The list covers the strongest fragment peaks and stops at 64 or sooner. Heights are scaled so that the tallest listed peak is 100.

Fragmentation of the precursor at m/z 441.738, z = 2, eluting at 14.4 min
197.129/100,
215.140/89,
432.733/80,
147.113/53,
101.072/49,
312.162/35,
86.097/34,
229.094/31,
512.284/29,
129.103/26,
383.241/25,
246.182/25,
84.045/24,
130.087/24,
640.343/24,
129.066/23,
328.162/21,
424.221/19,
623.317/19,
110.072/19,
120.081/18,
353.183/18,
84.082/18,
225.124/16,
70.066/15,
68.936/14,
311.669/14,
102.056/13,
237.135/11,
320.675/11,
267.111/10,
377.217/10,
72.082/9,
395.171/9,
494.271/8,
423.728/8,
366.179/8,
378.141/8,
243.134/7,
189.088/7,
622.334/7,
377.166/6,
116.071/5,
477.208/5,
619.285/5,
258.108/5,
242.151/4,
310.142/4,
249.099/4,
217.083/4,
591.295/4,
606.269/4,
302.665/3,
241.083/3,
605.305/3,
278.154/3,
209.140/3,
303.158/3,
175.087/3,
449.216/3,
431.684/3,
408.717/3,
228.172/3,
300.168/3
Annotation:
72.082,imm. V
84.045,imm. E-H2O
84.082,imm. K-NH3
86.097,imm. L/I
101.072,imm. Q
102.056,a1
110.072,imm. H
129.103,y1-H2O
130.087,y1-NH3
147.113,y1
209.140,internal HV-CO
215.140,a2
225.124,b2-H2O
228.172,y2-H2O
237.135,internal HV
242.151,internal IQ
243.134,b2
246.182,y2
249.099,internal EH-H2O
258.108,internal QE
267.111,internal EH
311.669,y5-H2O++
312.162,y5-NH3++
320.675,y5++
353.183,b3-H2O
366.179,internal EHV
377.217,y6++
383.241,y3
395.171,internal QEH
432.733,parent-H2O++
494.271,y4-H2O
512.284,y4
619.285,b5-H2O
622.334,y5-H2O
623.317,y5-NH3
640.343,y5
Proposed peptide: EIQEHVK
Certainty: 50%
Competing matches: ELQEHVK (prob. 50%)

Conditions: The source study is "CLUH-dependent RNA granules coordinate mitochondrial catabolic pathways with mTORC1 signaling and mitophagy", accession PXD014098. The biological material was derived from Mus musculus. enzyme=trypsin. The spectra come from Q Exactive, and fragmentation was by HCD.